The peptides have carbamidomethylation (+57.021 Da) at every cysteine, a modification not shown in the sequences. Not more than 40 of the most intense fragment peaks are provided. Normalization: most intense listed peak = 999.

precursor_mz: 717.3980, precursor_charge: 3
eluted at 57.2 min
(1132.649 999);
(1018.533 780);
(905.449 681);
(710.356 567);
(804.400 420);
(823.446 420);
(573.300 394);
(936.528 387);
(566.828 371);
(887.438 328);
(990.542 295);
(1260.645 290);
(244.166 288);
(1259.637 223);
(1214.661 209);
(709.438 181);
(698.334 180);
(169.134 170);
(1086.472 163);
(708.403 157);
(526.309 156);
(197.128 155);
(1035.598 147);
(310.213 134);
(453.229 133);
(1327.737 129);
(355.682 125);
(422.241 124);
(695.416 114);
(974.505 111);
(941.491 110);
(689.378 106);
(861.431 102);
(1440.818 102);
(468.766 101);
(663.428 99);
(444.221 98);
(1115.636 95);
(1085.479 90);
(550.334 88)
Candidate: ARNLAYDTLPVLIHGNGPTK
Estimated probability: 99%
Calculated monoisotopic mass: 2149.1644 Da | Mass error: +3.6 ppm | Organism: Homo sapiens | Precursor neutral mass: 2149.172 Da | Order taken from the database: A1-A5, G15-K20
Ions assigned: 169.134 (int(PV-CO)) | 197.128 (int(PV)) | 310.213 (int(LPV)) | 355.682 (y7++) | 444.221 (b8-H2O++) | 453.229 (b8++) | 468.766 (y9++) | 526.309 (b5) | 566.828 (y11++) | 573.300 (y6) | 689.378 (b6) | 710.356 (y7) | 804.400 (b7) | 823.446 (y8) | 887.438 (b8-H2O) | 905.449 (b8) | 936.528 (y9) | 990.542 (a9) | 1018.533 (b9) | 1035.598 (y10) | 1132.649 (y11) | 1214.661 (b11) | 1327.737 (b12) | 1440.818 (b13)

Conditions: The analysed material came from Homo sapiens. The sample: strain: U2OS; treatment: hydroxyurea; time: 24 h; extract: His10-SUMO-2 conjugate purification (denaturing). Proteolysis: trypsin. Ion dissociation was performed by HCD.